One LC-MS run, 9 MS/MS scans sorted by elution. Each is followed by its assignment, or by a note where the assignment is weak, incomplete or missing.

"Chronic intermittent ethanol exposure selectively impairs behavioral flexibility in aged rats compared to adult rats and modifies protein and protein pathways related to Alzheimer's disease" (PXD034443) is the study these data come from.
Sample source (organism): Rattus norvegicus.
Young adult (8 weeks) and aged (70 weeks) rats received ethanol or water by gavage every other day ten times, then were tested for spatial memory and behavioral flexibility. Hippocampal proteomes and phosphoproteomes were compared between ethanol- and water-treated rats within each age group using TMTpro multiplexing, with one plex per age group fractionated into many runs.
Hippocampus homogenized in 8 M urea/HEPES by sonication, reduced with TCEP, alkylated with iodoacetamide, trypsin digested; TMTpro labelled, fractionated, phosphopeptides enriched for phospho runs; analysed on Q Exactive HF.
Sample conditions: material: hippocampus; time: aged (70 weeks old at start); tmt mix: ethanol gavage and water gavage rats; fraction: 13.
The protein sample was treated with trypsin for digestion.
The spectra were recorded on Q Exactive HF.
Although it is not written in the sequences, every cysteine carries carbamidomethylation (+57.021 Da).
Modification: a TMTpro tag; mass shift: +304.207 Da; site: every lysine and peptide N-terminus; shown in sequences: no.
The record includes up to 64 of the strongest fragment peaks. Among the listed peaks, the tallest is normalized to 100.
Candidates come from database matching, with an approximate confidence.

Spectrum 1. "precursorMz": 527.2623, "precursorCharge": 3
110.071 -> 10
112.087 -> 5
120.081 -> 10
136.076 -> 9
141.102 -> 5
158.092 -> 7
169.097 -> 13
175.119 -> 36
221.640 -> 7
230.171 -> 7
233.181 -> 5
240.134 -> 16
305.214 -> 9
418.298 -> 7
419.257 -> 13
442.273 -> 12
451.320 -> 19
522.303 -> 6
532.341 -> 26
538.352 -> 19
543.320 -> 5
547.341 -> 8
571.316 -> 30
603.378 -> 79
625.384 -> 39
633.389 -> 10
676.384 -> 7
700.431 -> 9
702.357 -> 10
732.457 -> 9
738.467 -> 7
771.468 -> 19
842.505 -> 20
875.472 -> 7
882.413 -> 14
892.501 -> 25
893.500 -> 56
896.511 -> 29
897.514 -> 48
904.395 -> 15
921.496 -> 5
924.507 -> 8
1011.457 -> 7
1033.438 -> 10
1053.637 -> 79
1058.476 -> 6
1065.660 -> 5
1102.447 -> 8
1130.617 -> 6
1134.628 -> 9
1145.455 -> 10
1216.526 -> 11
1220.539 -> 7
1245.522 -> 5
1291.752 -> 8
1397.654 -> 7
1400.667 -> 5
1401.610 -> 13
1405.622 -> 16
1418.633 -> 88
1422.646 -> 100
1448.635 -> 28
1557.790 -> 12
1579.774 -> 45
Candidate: IEEACEIYAR plus a sodium ion in place of a proton (+21.982 Da), site not determined
How sure: tentative
Observed mass: 1578.765 Da
Interpreted peaks: 112.087 (immonium R-NH3), 136.076 (immonium Y), 158.092 (y(1)-NH3), 175.119 (y(1)), 305.214 (cleaved tag), 418.298 (b(1)), 522.303 (y(4)), 547.341 (b(2)), 676.384 (b(3)), 904.395 (y(7)), 1033.438 (y(8)), 1058.476 (b(6)), 1145.455 (y(9)-NH3), 1579.774 (precursor)

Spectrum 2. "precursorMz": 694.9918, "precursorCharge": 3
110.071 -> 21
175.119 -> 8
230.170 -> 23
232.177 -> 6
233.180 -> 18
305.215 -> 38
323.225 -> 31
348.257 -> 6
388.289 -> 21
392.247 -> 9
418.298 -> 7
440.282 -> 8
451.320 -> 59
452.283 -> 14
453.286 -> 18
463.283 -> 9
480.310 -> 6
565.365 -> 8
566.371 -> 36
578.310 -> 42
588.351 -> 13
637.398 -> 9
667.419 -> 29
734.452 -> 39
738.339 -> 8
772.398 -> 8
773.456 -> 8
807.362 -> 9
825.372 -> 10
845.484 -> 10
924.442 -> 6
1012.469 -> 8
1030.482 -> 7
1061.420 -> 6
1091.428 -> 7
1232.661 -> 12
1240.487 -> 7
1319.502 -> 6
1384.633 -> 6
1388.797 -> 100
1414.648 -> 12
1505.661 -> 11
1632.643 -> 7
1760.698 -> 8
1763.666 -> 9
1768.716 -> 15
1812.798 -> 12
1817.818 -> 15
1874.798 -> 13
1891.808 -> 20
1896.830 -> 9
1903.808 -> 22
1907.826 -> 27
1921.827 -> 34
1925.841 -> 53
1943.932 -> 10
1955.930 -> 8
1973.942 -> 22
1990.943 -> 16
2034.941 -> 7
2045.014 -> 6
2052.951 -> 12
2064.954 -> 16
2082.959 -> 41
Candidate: SADCSVEEEPWK plus a calcium ion in place of two protons (+37.947 Da), site not determined
How sure: fairly confident
Observed mass: 2081.954 Da
Interpreted peaks: 305.215 (cleaved tag), 392.247 (b(1)), 451.320 (y(1)), 463.283 (b(2)), 578.310 (b(3)), 637.398 (y(2)), 734.452 (y(3)), 738.339 (b(4)), 807.362 (b(5)-H2O), 825.372 (b(5)), 845.484 (y(4)-H2O), 924.442 (b(6)), 1012.469 (y(5)-H2O), 1030.482 (y(5)), 1505.661 (y(9)), 1632.643 (b(11)), 2082.959 (precursor)

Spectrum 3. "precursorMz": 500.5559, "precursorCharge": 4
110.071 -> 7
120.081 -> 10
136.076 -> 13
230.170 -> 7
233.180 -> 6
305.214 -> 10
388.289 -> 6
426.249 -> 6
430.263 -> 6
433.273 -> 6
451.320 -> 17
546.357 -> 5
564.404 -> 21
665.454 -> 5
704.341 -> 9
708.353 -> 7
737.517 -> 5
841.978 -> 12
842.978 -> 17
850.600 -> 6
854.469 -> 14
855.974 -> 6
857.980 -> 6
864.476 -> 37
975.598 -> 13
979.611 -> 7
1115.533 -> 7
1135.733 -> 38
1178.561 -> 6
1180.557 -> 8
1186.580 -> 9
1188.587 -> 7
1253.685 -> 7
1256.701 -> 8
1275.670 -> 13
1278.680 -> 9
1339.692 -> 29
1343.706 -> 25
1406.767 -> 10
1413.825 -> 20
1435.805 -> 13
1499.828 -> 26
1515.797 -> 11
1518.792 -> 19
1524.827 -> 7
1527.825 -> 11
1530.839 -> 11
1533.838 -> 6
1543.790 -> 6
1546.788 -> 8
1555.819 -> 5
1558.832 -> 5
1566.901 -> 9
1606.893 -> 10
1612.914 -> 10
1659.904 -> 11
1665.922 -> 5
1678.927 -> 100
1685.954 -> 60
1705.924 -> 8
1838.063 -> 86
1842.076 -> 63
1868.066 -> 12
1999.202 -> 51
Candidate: KILGDYDIK plus a sodium ion in place of a proton (+21.982 Da), site not determined
How sure: tentative
Observed mass: 1998.194 Da
Interpreted peaks: 136.076 (immonium Y), 305.214 (cleaved tag), 451.320 (y(1)), 564.404 (y(2)), 737.517 (b(1)), 850.600 (b(2)), 864.476 (y(4)), 1135.733 (b(5)), 1435.805 (b(7)), 1999.202 (precursor)

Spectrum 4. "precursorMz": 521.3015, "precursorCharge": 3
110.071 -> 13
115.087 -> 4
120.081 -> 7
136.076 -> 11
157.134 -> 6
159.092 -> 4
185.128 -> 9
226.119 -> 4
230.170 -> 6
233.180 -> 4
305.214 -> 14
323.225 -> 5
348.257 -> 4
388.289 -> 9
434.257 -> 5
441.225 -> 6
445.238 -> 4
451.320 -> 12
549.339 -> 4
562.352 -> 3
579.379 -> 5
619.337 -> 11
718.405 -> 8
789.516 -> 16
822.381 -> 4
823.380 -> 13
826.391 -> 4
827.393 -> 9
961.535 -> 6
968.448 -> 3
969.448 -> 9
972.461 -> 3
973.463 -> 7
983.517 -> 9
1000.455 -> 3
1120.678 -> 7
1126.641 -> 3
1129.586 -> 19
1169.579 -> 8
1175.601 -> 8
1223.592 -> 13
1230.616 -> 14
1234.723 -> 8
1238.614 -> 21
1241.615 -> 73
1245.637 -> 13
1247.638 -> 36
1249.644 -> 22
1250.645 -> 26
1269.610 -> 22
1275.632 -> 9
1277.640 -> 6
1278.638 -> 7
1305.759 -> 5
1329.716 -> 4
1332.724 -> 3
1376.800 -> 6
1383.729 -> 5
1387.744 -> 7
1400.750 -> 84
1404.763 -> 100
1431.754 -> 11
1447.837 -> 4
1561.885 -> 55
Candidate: MLLSPDQK, carrying a sodium ion in place of a proton (+21.982 Da) at an undetermined site
How sure: tentative
Observed mass: 1560.883 Da
Interpreted peaks: 305.214 (cleaved tag), 451.320 (y(1)), 549.339 (b(2)), 562.352 (y(2)-NH3), 579.379 (y(2)), 983.517 (b(6)), 1126.641 (y(7)), 1561.885 (precursor)

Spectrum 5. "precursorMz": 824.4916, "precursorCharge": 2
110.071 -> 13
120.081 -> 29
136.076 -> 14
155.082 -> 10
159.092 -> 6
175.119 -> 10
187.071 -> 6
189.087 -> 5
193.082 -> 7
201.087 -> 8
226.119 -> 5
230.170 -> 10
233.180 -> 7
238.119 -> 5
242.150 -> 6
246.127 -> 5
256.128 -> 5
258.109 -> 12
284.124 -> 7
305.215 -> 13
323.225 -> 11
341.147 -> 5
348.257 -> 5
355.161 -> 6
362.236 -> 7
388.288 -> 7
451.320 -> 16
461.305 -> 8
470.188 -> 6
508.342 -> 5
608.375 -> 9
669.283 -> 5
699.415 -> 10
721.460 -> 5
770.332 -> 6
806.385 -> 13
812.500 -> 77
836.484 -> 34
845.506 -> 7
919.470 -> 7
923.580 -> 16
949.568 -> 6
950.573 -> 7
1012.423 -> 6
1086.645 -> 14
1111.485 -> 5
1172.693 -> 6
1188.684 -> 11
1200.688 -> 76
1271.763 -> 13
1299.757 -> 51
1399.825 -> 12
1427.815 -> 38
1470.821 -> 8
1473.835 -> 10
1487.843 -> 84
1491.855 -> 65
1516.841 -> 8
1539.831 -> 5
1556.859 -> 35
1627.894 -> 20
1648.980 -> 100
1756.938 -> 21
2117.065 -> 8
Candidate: GVFIDIPISNIR
How sure: confident
Error: +0.4 ppm
Backbone bonds with an ion: 7 of 11
Observed mass: 1646.969 Da
Interpreted peaks: 120.081 (immonium F), 175.119 (y(1)), 305.215 (cleaved tag), 362.236 (b(1)), 461.305 (b(2)), 608.375 (b(3)), 699.415 (y(6)), 721.460 (b(4)), 812.500 (y(7)), 836.484 (b(5)), 949.568 (b(6)), 950.573 (b(6) iso1)

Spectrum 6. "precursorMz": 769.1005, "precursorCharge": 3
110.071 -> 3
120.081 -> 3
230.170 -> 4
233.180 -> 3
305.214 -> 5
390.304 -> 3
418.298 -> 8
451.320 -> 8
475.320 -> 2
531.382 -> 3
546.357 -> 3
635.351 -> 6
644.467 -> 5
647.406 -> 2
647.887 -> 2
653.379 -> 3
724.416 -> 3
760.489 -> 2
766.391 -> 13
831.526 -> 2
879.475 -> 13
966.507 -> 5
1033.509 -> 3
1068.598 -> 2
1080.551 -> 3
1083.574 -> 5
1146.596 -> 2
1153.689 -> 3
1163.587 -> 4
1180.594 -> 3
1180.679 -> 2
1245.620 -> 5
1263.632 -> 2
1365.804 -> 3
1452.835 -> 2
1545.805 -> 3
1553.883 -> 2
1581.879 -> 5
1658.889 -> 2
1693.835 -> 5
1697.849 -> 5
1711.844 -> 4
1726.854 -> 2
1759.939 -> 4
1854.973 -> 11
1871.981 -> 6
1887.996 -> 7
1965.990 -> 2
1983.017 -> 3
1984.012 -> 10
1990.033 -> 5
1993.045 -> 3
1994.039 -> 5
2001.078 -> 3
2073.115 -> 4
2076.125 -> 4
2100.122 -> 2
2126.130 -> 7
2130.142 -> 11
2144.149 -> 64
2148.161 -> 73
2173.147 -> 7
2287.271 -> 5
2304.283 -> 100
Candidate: unassigned
Observed mass: 2304.280 Da

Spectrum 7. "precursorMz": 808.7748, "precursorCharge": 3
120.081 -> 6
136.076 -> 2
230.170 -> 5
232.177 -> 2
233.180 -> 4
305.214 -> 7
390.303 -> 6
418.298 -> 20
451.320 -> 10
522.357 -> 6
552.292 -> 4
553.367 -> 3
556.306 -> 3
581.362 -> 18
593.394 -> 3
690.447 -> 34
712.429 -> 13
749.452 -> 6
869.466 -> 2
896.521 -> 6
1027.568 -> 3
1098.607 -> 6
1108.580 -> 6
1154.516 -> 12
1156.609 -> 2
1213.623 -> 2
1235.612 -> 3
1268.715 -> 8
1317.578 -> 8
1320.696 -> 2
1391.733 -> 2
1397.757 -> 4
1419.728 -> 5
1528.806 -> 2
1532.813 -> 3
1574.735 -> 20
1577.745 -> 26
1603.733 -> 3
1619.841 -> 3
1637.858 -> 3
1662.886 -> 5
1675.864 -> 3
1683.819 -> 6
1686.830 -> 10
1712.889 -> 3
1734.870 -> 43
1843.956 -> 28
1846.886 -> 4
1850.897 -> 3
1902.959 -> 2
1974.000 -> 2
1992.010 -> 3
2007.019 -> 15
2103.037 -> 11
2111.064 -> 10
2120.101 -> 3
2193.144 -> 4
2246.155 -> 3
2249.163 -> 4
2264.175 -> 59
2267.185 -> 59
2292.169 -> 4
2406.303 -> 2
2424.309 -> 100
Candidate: no peptide assigned
Observed mass: 2423.303 Da

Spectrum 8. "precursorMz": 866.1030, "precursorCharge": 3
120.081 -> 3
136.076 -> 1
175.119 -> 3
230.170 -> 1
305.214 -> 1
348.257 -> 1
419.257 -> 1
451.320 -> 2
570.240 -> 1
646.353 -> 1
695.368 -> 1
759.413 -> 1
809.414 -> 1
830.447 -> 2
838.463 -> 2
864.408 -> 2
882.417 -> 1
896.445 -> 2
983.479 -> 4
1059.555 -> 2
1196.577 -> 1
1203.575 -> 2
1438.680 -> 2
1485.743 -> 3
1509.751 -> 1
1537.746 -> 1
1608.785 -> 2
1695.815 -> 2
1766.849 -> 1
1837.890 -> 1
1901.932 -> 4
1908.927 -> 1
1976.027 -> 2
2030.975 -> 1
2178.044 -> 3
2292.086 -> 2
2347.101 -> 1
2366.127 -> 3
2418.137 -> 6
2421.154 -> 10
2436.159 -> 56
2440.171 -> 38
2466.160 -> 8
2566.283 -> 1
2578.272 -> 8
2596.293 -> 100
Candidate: NFESLSEAFSVASAAAALSQNR + a sodium ion in place of a proton (+21.982 Da) (site open)
How sure: tentative
Observed mass: 2595.287 Da
Interpreted peaks: 120.081 (immonium F), 175.119 (y(1)), 305.214 (cleaved tag), 419.257 (b(1)), 695.368 (b(3)), 759.413 (y(7)), 830.447 (y(8)), 1059.555 (y(11)), 1438.680 (b(10)), 1509.751 (a(11)), 1537.746 (b(11)), 1608.785 (b(12)), 1695.815 (b(13)), 1766.849 (b(14)), 1837.890 (b(15)), 1901.932 (y(19)), 1908.927 (b(16)), 2030.975 (y(20)), 2178.044 (y(21)), 2596.293 (precursor)

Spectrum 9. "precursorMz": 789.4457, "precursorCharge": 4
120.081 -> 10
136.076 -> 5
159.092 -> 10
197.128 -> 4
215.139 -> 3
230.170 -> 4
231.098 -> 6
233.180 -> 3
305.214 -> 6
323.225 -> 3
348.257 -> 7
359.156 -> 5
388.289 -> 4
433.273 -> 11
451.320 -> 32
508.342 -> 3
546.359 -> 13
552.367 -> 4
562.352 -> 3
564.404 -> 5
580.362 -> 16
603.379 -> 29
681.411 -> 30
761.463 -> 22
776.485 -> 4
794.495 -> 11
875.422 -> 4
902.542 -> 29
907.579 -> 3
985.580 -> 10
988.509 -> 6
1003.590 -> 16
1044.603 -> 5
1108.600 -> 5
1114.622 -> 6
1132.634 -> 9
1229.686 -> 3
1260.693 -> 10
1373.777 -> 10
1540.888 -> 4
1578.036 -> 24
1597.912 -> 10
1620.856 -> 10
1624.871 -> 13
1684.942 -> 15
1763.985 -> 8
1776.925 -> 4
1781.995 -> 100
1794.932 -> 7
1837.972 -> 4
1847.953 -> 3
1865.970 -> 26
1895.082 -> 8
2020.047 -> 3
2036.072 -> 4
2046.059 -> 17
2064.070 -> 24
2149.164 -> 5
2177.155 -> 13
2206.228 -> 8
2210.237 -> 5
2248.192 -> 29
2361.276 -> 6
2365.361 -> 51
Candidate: unassigned
Observed mass: 3153.754 Da